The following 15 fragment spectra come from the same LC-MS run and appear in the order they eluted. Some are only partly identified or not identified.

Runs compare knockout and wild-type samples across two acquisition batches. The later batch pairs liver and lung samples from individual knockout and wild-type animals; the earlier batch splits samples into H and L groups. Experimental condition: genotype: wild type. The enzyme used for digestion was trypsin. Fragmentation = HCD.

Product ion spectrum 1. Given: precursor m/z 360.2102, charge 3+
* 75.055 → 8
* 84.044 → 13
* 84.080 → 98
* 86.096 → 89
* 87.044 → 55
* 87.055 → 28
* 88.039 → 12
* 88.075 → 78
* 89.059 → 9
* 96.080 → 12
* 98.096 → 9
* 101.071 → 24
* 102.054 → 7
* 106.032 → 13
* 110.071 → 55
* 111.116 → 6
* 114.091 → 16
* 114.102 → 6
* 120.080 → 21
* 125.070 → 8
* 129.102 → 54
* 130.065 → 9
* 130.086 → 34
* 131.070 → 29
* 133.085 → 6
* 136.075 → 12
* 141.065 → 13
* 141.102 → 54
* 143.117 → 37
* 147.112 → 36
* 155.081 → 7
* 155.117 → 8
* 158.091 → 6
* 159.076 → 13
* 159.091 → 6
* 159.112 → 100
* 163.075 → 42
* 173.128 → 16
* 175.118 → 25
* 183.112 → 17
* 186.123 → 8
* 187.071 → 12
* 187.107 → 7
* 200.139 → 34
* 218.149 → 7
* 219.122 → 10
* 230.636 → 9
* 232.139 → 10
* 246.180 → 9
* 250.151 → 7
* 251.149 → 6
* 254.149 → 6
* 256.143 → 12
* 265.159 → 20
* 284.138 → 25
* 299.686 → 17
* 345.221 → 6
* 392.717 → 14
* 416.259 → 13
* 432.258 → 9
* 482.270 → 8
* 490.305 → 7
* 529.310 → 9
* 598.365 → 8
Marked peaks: 84.080 [immonium K-17] | 86.096 [immonium L/I] | 87.055 [immonium N] | 110.071 [immonium H] | 129.102 [y1-18] | 130.086 [y1-17] | 147.112 [y1] | 159.091 [immonium W] | 186.123 [b1] | 246.180 [y2] | 265.159 [y4^2] | 432.258 [y3] | 529.310 [y4]
Top candidate: (cam)-KNIHPWVK
Estimated confidence: weak
Other contenders: KNIH(cam)PWVK - very weak; K(cam)NIHPWVK - very weak

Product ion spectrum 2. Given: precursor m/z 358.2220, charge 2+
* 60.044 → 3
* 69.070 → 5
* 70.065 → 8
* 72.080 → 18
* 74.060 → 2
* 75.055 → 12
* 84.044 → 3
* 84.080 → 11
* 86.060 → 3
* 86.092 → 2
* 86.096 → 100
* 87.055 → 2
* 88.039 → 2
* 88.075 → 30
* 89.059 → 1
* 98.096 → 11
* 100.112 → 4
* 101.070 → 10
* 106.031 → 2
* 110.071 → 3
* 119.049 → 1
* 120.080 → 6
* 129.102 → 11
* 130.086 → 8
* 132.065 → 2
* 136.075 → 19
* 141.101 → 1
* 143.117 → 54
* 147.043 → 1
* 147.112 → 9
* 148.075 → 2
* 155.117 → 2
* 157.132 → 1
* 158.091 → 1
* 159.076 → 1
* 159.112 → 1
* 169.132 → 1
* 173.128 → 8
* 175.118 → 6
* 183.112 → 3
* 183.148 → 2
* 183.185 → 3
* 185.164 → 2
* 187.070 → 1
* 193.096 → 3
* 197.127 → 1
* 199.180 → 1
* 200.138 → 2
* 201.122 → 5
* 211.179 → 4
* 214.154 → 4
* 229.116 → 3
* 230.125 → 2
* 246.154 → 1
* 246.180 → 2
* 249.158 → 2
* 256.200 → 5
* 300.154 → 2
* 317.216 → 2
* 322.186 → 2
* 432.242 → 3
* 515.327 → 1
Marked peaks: 72.080 [immonium V] | 84.044 [immonium E-18] | 84.080 [immonium K-17] | 86.096 [immonium L/I] | 129.102 [y1-18] | 130.086 [y1-17] | 147.112 [y1] | 159.076 [a2] | 187.070 [b2] | 246.180 [y2] | 300.154 [b3] | 317.216 [y3]
Top candidate: GELVAVK
Estimated confidence: weak
Other contenders: GILDAVK - very weak

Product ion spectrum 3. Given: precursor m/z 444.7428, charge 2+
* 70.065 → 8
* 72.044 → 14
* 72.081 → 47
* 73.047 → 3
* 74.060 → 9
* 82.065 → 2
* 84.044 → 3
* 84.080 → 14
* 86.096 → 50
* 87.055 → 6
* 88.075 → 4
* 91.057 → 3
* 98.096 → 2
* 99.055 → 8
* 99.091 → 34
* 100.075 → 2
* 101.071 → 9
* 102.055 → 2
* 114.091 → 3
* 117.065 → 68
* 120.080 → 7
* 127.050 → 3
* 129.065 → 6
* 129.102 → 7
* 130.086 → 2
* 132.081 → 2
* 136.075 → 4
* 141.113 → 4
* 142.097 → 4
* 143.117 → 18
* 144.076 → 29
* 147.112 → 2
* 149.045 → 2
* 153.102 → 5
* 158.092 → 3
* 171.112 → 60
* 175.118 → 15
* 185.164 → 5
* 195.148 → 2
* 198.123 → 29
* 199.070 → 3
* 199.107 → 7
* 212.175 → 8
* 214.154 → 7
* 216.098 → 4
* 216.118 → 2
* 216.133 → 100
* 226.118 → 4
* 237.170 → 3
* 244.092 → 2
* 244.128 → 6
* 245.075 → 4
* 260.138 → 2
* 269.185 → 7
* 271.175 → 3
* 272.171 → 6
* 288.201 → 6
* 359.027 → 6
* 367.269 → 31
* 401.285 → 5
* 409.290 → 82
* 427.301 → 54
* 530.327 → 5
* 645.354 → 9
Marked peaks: 72.081 [immonium V] | 84.044 [immonium E-18] | 86.096 [immonium L/I] | 102.055 [immonium E] | 117.065 [a1] | 158.092 [y1-17] | 175.118 [y1] | 216.133 [a2] | 226.118 [b2-18] | 244.128 [b2] | 271.175 [y2-17] | 288.201 [y2] | 401.285 [y3] | 530.327 [y4] | 645.354 [y5]
Top candidate: (cam)-SVDEIIR
Estimated confidence: moderate

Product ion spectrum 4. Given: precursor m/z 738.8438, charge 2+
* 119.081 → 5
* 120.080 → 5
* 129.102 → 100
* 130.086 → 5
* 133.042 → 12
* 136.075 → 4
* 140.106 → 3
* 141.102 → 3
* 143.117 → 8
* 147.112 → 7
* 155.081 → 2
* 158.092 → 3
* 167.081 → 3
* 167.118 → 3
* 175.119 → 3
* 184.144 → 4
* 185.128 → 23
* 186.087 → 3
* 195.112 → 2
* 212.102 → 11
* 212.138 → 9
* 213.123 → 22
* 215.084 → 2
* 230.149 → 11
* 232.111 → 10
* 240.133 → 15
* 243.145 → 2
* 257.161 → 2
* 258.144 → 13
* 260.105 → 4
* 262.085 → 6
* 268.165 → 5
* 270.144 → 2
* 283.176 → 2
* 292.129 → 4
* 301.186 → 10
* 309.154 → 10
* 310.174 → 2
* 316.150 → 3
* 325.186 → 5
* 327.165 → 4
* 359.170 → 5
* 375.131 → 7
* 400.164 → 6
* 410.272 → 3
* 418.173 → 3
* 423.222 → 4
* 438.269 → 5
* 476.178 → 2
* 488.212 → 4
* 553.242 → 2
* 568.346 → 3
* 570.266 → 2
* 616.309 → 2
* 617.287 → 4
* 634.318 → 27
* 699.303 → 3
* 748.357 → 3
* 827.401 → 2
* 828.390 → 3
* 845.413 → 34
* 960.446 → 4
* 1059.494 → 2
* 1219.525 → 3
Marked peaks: 120.080 [immonium F] | 129.102 [a1] | 130.086 [y1-17] | 133.042 [immonium C(cam)] | 147.112 [y1] | 212.102 [internal-PN] | 230.149 [a2] | 232.111 [internal-C(cam)V-28] | 240.133 [b2-18] | 258.144 [b2] | 260.105 [internal-C(cam)V] | 262.085 [internal-TC(cam)] | 309.154 [internal-PNP] | 359.170 [internal-PNF] | 375.131 [internal-C(cam)VD] | 400.164 [b3-18] | 418.173 [b3] | 423.222 [y3] | 476.178 [internal-TC(cam)VD] | 488.212 [internal-PNFE] | 570.266 [internal-PNPNF] | 616.309 [y5-18] | 617.287 [y5-17] | 634.318 [y5] | 699.303 [internal-PNPNFE] | 748.357 [y6] | 827.401 [y7-18] | 828.390 [y7-17] | 845.413 [y7] | 960.446 [y8] | 1059.494 [y9] | 1219.525 [y10]
Top candidate: (cam)-VTC(cam)VDPNPNFEK
Estimated confidence: moderate

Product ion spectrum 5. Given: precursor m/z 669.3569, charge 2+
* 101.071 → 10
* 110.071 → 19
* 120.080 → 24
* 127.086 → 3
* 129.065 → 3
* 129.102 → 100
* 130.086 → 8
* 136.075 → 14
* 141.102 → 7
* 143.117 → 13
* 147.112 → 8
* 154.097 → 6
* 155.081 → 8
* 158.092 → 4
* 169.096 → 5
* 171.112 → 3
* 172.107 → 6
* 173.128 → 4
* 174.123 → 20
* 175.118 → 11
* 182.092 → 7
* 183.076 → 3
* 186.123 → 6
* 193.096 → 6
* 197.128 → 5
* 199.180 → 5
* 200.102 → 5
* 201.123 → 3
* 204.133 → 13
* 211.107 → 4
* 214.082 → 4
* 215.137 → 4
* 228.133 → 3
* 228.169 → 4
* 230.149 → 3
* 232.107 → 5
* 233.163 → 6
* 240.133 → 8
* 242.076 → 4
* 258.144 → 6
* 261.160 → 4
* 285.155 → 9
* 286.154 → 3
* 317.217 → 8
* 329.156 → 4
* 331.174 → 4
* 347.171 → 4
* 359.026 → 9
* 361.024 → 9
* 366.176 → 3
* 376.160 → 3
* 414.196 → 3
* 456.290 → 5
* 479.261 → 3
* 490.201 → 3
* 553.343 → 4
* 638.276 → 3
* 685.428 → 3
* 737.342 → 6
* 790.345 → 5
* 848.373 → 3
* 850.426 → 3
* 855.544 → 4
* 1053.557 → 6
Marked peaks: 101.071 [immonium Q] | 110.071 [immonium H] | 129.102 [a1] | 130.086 [y1-17] | 147.112 [y1] | 186.123 [y2-18] | 204.133 [y2] | 285.155 [b2] | 317.217 [y3] | 366.176 [internal-EHV] | 414.196 [b3] | 479.261 [internal-IEHV] | 553.343 [y5] | 1053.557 [y9]
Top candidate: (cam)-VQEEIEHVIGK
Estimated confidence: moderate

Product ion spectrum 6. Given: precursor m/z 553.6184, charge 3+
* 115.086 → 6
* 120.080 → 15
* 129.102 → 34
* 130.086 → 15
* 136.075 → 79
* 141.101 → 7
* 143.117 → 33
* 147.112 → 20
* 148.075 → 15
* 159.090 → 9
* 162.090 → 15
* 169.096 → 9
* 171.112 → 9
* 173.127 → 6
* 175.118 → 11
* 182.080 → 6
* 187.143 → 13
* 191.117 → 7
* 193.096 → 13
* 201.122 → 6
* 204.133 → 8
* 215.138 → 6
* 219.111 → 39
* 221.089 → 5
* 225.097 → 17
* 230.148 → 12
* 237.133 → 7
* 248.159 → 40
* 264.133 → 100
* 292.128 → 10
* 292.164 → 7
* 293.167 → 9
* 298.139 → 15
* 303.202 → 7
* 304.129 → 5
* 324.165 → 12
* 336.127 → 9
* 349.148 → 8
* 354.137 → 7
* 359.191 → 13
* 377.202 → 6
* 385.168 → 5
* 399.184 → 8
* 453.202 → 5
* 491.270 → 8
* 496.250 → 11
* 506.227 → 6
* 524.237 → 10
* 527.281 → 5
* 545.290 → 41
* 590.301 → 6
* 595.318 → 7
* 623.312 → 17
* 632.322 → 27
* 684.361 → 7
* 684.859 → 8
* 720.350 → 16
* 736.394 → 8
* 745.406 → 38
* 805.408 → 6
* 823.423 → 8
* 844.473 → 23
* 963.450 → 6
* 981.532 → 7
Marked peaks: 129.102 [y1-18] | 130.086 [y1-17] | 136.075 [immonium Y] | 141.101 [internal-PA-28] | 143.117 [internal-GI-28] | 147.112 [y1] | 169.096 [internal-PA] | 171.112 [internal-GI] | 173.127 [internal-LS-28] | 201.122 [internal-LS] | 225.097 [internal-SH] | 230.148 [y2-18] | 237.133 [internal-HV] | 248.159 [y2] | 264.133 [a2] | 292.128 [b2] | 298.139 [internal-PAE] | 324.165 [internal-SHV] | 336.127 [internal-ESH-18] | 349.148 [b3] | 354.137 [internal-ESH] | 359.191 [y3-18] | 377.202 [y3] | 385.168 [internal-SPAE] | 399.184 [b7-18^2] | 491.270 [y9^2] | 527.281 [y5-18] | 545.290 [y5] | 590.301 [y11-18^2] | 632.322 [y6] | 684.361 [y13^2] | 684.859 [y13^2+i] | 745.406 [y7] | 844.473 [y8] | 981.532 [y9]
Top candidate: (cam)-AYGIESHVLSPAETK
Estimated confidence: moderate

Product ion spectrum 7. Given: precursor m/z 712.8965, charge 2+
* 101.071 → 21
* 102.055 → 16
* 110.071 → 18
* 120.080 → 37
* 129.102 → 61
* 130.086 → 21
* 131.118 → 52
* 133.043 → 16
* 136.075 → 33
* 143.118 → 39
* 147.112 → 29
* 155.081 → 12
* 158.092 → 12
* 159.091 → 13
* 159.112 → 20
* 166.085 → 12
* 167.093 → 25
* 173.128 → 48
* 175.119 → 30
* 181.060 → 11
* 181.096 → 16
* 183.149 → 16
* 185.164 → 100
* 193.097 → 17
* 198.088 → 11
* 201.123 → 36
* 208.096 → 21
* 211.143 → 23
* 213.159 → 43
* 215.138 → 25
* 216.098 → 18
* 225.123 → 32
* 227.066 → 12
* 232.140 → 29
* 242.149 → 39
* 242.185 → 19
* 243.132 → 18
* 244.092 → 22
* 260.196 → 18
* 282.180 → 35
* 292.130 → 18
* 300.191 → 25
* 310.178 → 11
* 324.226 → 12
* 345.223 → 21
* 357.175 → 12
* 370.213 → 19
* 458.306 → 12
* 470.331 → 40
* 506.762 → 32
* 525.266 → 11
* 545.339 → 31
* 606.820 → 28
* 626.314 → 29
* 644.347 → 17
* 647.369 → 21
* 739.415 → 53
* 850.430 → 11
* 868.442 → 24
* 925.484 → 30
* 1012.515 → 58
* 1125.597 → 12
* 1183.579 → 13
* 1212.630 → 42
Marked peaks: 102.055 [immonium E] | 110.071 [immonium H] | 158.092 [y1-17] | 175.119 [y1] | 185.164 [a2] | 213.159 [b2] | 232.140 [y2] | 282.180 [b3-18] | 300.191 [b3] | 345.223 [y3] | 370.213 [y6^2] | 458.306 [y4] | 506.762 [y9^2] | 545.339 [y5] | 606.820 [y11^2] | 739.415 [y6] | 925.484 [y8] | 1012.515 [y9] | 1125.597 [y10] | 1212.630 [y11]
Top candidate: VISLSGEH(cam)SIIGR
Estimated confidence: moderate

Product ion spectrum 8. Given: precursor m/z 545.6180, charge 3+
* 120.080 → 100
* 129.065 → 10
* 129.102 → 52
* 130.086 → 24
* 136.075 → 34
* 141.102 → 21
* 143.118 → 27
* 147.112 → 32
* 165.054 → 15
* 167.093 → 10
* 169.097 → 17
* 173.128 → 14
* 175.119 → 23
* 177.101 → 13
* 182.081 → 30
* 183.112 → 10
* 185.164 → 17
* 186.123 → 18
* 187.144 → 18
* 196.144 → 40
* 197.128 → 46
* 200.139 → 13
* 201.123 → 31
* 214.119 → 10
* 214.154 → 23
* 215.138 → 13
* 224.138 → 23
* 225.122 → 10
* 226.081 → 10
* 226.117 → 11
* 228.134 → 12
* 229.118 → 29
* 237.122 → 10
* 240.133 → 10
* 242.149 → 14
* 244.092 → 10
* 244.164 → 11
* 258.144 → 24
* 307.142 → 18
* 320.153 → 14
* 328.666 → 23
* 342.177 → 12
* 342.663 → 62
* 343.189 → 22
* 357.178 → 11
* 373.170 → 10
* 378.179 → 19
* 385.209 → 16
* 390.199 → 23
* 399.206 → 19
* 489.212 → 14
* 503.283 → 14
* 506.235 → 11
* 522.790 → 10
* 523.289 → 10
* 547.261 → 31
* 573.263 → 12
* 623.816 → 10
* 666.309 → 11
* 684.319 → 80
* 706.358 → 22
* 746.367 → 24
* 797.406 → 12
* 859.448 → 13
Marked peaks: 120.080 [immonium F] | 129.102 [y1-18] | 130.086 [y1-17] | 147.112 [y1] | 214.154 [a2] | 224.138 [b2-18] | 225.122 [b2-17] | 242.149 [b2] | 258.144 [y2-18] | 357.178 [internal-LNE] | 373.170 [y3-17] | 390.199 [y3] | 503.283 [y4] | 522.790 [y8^2] | 523.289 [y8^2+i] | 573.263 [b5-18] | 623.816 [y10^2] | 746.367 [y6] | 859.448 [y7]
Top candidate: QLFSDK(cam)LNEINEK
Estimated confidence: moderate

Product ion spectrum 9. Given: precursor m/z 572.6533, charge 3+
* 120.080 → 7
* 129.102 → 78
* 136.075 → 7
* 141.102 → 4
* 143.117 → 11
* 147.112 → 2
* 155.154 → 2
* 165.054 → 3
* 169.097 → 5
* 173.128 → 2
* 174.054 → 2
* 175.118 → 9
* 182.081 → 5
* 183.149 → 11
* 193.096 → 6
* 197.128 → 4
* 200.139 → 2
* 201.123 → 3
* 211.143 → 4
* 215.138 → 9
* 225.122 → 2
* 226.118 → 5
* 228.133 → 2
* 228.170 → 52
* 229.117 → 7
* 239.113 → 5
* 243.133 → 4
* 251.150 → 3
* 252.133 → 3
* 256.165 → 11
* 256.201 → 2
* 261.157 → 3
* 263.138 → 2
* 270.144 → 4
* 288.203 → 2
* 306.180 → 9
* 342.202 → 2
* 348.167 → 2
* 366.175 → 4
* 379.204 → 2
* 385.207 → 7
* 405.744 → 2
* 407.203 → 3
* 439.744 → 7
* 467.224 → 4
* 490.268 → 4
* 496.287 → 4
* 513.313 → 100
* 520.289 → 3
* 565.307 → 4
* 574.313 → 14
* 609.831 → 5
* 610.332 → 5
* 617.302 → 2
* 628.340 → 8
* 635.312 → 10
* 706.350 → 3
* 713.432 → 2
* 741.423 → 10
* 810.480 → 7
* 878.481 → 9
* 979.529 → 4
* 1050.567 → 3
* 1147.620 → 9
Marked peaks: 129.102 [a1] | 141.102 [internal-AP-28] | 169.097 [internal-AP] | 175.118 [y1] | 201.123 [internal-VE-28] | 215.138 [internal-EI-28] | 225.122 [internal-EI-18] | 226.118 [internal-PQ] | 228.170 [a2] | 229.117 [internal-VE] | 239.113 [internal-TH] | 243.133 [internal-EI] | 251.150 [internal-HL] | 252.133 [internal-PAT-18] | 256.165 [b2] | 270.144 [internal-PAT] | 288.203 [y2] | 342.202 [internal-VEI] | 366.175 [internal-HLD] | 385.207 [b3] | 407.203 [internal-PATH] | 439.744 [y7^2] | 467.224 [internal-THLD] | 490.268 [y8^2] | 496.287 [y4-17] | 513.313 [y4] | 520.289 [internal-PATHL] | 565.307 [y10-18^2] | 574.313 [y10^2] | 609.831 [y11^2] | 610.332 [y5-18] | 628.340 [y5] | 635.312 [internal-PATHLD] | 741.423 [y6] | 878.481 [y7] | 979.529 [y8] | 1050.567 [y9] | 1147.620 [y10]
Top candidate: (cam)-VVEIAPATHLDPQLR
Estimated confidence: moderate

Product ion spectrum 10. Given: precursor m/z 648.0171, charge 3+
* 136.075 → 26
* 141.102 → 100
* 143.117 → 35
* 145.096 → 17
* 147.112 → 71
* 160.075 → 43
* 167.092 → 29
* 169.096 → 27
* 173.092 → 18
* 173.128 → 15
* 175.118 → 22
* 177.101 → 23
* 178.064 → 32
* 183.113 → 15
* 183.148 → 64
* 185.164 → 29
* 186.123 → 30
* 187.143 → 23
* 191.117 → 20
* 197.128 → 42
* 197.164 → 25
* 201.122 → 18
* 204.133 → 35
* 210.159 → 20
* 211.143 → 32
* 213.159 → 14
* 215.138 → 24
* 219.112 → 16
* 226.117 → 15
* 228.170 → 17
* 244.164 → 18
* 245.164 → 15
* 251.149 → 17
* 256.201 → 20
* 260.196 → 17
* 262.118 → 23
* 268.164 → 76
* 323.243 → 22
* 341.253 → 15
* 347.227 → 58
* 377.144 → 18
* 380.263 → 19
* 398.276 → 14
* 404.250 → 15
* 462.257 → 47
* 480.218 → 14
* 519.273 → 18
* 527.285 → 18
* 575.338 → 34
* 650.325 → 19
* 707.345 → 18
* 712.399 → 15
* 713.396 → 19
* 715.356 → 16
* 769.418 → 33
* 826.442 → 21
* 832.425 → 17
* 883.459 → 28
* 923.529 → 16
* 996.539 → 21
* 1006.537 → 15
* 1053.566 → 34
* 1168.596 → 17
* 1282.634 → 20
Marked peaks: 147.112 [y1] | 210.159 [b2-18] | 211.143 [b2-17] | 228.170 [b2] | 260.196 [y2] | 323.243 [b3-18] | 341.253 [b3] | 347.227 [y3] | 377.144 [internal-FND] | 462.257 [y4] | 527.285 [y9^2] | 575.338 [y5] | 715.356 [y12^2] | 769.418 [y6] | 883.459 [y7] | 996.539 [y8] | 1053.566 [y9] | 1168.596 [y10] | 1282.634 [y11]
Top candidate: KVITAFNDGLNH(cam)LDSLK
Estimated confidence: moderate

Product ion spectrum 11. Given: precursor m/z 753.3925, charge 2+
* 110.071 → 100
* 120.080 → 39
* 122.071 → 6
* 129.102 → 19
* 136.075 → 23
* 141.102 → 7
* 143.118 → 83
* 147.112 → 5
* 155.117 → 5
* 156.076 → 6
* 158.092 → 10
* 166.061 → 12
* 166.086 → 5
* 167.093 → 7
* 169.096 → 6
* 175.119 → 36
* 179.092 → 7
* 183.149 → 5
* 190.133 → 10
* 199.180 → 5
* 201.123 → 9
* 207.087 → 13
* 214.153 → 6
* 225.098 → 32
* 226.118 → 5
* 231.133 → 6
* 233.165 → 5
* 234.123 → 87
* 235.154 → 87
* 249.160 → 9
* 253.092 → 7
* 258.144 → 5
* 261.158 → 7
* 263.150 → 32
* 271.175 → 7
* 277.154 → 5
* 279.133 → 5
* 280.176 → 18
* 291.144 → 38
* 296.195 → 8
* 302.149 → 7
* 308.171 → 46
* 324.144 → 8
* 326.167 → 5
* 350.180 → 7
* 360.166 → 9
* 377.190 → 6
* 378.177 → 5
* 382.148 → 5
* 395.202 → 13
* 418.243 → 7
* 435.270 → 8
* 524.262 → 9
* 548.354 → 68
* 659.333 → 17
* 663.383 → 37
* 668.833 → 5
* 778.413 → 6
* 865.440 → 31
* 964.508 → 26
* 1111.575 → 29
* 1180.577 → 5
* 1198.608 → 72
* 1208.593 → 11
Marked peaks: 110.071 [immonium H] | 120.080 [immonium F] | 143.118 [a1] | 158.092 [y1-17] | 175.119 [y1] | 207.087 [internal-HS-18] | 225.098 [internal-HS] | 233.165 [internal-IF-28] | 261.158 [internal-IF] | 271.175 [y2-17] | 280.176 [a2] | 308.171 [b2] | 377.190 [b3-18] | 395.202 [b3] | 418.243 [y3-17] | 435.270 [y3] | 524.262 [b4-18] | 548.354 [y4] | 659.333 [y11-18^2] | 663.383 [y5] | 778.413 [y6] | 865.440 [y7] | 964.508 [y8] | 1111.575 [y9] | 1198.608 [y10]
Top candidate: (cam)-LHSFVSDDIFLR
Estimated confidence: weak
Other contenders: LH(cam)SFVSDDIFLR - very weak

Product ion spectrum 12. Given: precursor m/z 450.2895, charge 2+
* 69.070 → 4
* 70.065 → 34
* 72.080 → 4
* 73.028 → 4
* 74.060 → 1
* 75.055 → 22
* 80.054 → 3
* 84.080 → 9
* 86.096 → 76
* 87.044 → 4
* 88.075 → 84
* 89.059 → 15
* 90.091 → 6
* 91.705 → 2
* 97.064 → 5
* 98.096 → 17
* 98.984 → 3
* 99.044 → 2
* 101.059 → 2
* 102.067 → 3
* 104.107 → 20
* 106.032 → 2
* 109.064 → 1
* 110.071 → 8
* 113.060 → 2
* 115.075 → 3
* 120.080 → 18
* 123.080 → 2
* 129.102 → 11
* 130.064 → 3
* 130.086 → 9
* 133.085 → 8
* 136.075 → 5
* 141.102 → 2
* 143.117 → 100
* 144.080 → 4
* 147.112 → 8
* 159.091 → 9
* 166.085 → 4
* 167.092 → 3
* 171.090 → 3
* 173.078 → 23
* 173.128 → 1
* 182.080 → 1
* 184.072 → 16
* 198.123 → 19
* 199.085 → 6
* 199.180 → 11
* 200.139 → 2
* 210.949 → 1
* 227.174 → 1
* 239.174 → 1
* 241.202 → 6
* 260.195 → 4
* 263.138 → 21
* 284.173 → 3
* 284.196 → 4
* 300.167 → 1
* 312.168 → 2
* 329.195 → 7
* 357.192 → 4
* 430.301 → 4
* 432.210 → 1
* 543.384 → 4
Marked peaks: 84.080 [immonium K-17] | 86.096 [immonium L/I] | 129.102 [y1-18] | 130.086 [y1-17] | 147.112 [y1] | 159.091 [immonium W] | 260.195 [y2] | 329.195 [a2] | 357.192 [b2] | 430.301 [y4] | 543.384 [y5]
Top candidate: (cam)-WLLGLLK
Estimated confidence: very weak

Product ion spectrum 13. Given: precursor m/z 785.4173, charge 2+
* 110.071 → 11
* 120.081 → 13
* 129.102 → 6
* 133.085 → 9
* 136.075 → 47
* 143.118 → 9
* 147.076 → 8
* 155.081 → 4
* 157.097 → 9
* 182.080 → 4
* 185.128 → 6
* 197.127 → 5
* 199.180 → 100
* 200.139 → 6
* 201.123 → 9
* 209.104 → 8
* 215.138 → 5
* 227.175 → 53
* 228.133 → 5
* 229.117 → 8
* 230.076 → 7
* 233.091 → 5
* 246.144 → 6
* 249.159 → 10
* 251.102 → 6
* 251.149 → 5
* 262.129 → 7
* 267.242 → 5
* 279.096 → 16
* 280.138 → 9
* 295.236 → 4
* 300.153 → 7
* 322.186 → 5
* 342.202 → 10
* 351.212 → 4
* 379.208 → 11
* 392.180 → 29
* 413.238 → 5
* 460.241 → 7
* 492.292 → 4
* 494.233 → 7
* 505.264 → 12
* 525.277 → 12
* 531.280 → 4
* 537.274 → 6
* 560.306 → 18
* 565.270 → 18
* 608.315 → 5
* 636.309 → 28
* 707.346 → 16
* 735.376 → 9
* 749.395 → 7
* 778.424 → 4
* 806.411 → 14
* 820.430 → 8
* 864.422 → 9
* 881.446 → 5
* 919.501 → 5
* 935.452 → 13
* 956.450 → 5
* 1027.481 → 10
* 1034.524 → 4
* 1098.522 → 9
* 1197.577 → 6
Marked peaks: 110.071 [immonium H] | 136.075 [immonium Y] | 147.076 [y2] | 199.180 [a2] | 227.175 [b2] | 228.133 [y3-18] | 246.144 [y3] | 280.138 [internal-HAA] | 300.153 [internal-DLA] | 322.186 [internal-LHA] | 379.208 [internal-QLH] | 392.180 [internal-LYD] | 494.233 [internal-DQLH] | 505.264 [b4] | 525.277 [y6] | 749.395 [y8-17] | 864.422 [y9-17] | 881.446 [y9] | 935.452 [y10-17]
Top candidate: LLYDLADQLHAAVGA
Estimated confidence: strong
Specificity: one end was not made by the enzyme

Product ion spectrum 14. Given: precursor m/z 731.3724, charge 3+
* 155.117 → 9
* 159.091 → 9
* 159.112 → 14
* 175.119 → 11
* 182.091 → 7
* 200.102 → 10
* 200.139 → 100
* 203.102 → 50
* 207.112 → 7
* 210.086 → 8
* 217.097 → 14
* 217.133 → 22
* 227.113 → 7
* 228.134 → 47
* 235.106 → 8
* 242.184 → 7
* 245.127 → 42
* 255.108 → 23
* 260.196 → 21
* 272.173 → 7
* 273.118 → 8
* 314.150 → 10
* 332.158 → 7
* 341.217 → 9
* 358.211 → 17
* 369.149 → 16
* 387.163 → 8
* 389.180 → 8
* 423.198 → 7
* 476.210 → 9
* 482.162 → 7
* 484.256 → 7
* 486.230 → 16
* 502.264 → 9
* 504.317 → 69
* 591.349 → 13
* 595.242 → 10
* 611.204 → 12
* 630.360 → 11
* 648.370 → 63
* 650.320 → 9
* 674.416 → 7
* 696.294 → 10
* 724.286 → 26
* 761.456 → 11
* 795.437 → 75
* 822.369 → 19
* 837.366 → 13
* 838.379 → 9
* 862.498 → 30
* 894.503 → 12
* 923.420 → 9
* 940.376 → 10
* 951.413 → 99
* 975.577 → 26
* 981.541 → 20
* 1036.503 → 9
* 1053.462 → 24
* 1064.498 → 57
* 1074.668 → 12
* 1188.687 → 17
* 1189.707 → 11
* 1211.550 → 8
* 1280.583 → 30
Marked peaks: 200.139 [a2] | 207.112 [internal-FS-28] | 217.097 [internal-FS-18] | 217.133 [internal-PF-28] | 228.134 [b2] | 235.106 [internal-FS] | 242.184 [y2-18] | 245.127 [internal-PF] | 260.196 [y2] | 314.150 [internal-SPF-18] | 332.158 [internal-SPF] | 341.217 [b3] | 358.211 [internal-PFL] | 389.180 [internal-FGSP] | 423.198 [internal-IGDH] | 476.210 [b9^2] | 504.317 [y4] | 591.349 [y5] | 630.360 [y6-18] | 648.370 [y6] | 650.320 [b6] | 795.437 [y7] | 822.369 [b8] | 894.503 [y8] | 923.420 [a9] | 951.413 [b9] | 981.541 [y9] | 1036.503 [a10] | 1064.498 [b10] | 1280.583 [b12-18]
Top candidate: (cam)-AVIGDHGDEIFSVFGSPFLK
Estimated confidence: moderate

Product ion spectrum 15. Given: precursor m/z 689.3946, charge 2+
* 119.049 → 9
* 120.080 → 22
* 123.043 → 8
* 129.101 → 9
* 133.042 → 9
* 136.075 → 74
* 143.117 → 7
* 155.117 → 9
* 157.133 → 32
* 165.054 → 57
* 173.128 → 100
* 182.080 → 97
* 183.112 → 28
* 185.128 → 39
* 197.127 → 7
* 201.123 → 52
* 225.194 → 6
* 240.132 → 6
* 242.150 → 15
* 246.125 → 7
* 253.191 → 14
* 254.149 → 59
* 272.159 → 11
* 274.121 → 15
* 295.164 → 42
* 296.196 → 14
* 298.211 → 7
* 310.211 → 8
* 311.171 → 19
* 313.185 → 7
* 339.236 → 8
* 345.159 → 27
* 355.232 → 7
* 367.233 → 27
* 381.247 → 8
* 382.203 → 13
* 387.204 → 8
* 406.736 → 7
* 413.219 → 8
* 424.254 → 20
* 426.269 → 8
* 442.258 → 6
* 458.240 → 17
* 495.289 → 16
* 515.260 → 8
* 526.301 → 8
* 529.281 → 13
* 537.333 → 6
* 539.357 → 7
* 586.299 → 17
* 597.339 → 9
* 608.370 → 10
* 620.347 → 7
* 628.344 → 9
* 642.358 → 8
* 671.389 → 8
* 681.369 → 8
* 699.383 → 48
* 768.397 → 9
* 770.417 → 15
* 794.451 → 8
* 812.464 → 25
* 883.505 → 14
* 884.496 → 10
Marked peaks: 133.042 [immonium C(cam)] | 136.075 [immonium Y] | 157.133 [a2] | 182.080 [y1] | 185.128 [b2] | 242.150 [internal-LAG] | 254.149 [internal-ALS-18] | 272.159 [internal-ALS] | 295.164 [y2] | 298.211 [b3] | 313.185 [internal-AGLA] | 345.159 [internal-ALC(cam)] | 355.232 [internal-LAGL] | 387.204 [internal-LC(cam)L] | 458.240 [b4] | 642.358 [b6] | 671.389 [a7] | 681.369 [b7-18] | 699.383 [b7] | 794.451 [b8-18] | 812.464 [b8] | 883.505 [b9]
Top candidate: LALC(cam)LAGLALSLY
Estimated confidence: very strong
Specificity: one end was not made by the enzyme